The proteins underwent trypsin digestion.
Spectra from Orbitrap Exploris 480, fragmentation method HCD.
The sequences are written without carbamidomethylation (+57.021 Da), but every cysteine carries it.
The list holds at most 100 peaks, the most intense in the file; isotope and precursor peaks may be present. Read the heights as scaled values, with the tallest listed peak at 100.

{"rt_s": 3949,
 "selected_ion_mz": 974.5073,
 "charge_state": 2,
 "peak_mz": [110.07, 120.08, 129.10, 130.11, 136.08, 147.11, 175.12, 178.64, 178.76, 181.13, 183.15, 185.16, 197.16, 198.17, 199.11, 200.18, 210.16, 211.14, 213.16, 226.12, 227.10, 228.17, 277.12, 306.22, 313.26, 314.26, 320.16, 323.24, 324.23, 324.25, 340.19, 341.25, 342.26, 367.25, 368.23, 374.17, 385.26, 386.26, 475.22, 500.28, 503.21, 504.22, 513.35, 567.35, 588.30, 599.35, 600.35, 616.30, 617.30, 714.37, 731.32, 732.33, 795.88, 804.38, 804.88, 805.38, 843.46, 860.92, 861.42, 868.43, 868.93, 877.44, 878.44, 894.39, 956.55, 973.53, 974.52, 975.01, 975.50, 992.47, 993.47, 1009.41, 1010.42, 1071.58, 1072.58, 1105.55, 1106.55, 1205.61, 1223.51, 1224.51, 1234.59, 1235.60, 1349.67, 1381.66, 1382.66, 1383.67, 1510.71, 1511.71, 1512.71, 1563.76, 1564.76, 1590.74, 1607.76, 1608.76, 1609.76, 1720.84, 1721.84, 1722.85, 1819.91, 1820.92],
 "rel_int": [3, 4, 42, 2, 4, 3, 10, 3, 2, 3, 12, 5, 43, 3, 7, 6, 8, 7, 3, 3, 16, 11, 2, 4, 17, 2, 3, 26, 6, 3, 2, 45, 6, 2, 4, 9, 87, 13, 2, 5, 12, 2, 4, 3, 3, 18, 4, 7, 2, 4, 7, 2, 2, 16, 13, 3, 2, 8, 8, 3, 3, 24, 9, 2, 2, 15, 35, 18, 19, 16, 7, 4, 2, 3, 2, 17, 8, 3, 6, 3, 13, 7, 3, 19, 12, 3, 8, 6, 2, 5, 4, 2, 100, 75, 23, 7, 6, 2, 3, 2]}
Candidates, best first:
1) KVIPEFELDYDVDPIR | 99%
Chemical formula: C90H138N20O28
Calculated monoisotopic mass: 1946.9989 Da
Error: +0.6 ppm
Intensity explained: 76%
Measured neutral mass: 1947.000 Da
Marked peaks:
175.12: y1
385.26: y3
500.28: y4
599.35: y5
877.44: y7
992.47: y8
1105.55: y9
1234.59: y10
1381.66: y11
1510.71: y12
1607.76: y13
804.38: y13^2
1720.84: y14
860.92: y14^2
1819.91: y15
228.17: b2
341.25: b3
567.35: b5
843.46: b7
956.55: b8
1071.58: b9
1349.67: b11
1563.76: b13
367.25: y3-H2O
368.23: y3-NH3
1590.74: y13-NH3
210.16: b2-H2O
211.14: b2-NH3
323.24: b3-H2O
324.23: b3-NH3
200.18: a2
313.26: a3
185.16: internal VI-CO
199.11: internal PE-CO
213.16: internal VI
227.10: internal PE
277.12: internal EF
340.19: internal IPE
374.17: internal PEF
503.21: internal PEFE
616.30: internal PEFEL
731.32: internal PEFELD
120.08: imm F
136.08: imm Y
314.26: a3+i
324.25: b3-H2O+i
342.26: b3+i
386.26: y3+i
504.22: internal PEFE+i
600.35: y5+i
617.30: internal PEFEL+i
732.33: internal PEFELD+i
804.88: y13^2+i
805.38: y13^2+2i
861.42: y14^2+i
878.44: y7+i
993.47: y8+i
1072.58: b9+i
1106.55: y9+i
1235.60: y10+i
1382.66: y11+i
1383.67: y11+2i
1511.71: y12+i
1512.71: y12+2i
1564.76: b13+i
1608.76: y13+i
1609.76: y13+2i
1721.84: y14+i
1722.85: y14+2i
1820.92: y15+i